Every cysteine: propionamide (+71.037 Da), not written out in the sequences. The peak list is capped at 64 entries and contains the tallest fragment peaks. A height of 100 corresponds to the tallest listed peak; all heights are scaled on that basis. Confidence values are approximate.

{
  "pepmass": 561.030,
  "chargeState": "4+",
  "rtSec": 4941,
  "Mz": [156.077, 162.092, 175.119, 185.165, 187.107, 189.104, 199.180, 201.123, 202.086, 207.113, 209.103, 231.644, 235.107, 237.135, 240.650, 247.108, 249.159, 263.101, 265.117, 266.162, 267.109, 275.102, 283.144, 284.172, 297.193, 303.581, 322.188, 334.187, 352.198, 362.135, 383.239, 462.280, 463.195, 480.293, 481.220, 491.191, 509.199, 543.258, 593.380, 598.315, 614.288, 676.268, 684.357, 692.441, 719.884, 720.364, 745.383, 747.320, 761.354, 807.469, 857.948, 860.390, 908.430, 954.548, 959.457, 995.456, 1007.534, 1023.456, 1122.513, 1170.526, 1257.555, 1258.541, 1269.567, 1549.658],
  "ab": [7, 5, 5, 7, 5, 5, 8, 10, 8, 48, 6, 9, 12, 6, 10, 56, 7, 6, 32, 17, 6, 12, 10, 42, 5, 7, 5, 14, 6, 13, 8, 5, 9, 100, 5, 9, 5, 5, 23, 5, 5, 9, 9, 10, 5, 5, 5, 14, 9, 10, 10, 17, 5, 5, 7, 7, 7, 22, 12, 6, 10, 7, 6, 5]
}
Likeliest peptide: EYSFYLAHEFFDVLPVHK - secure
PTMs: none | Molecular formula: C110H149N23O28 | Explained intensity: 57% | Cleavages seen: 10 of 17 | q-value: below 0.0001 | Source protein: Protein arginine methyltransferase NDUFAF7, mitochondrial (NDUFAF7, Q2KHV5) | Protein's organism: Bos taurus
Ions assigned: 207.113 int SF-CO | 209.103 int AH | 235.107 int SF | 237.135 int VH | 240.650 y4^2 | 263.101 int FD | 265.117 a2 | 266.162 y2-H2O | 267.109 int HE | 275.102 b2-H2O | 284.172 y2 | 297.193 y5^2 | 322.188 int LAH | 334.187 int PVH | 362.135 b3-H2O | 383.239 y3 | 462.280 y4-H2O | 480.293 y4 | 509.199 b4-H2O | 593.380 y5 | 684.357 y11^2 | 692.441 y6 | 719.884 y12^2 | 807.469 y7 | 857.948 y14^2 | 954.548 y8 | 1269.567 b10-H2O | 1549.658 b12

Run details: Organism(s): Bos taurus. Sample conditions: strain: German Holstein; material: kidney cortex and medulla; medium: total mixed ration, 15% crude protein. Peptides were generated by digestion with trypsin. Mass spectrometer used: Q Exactive HF.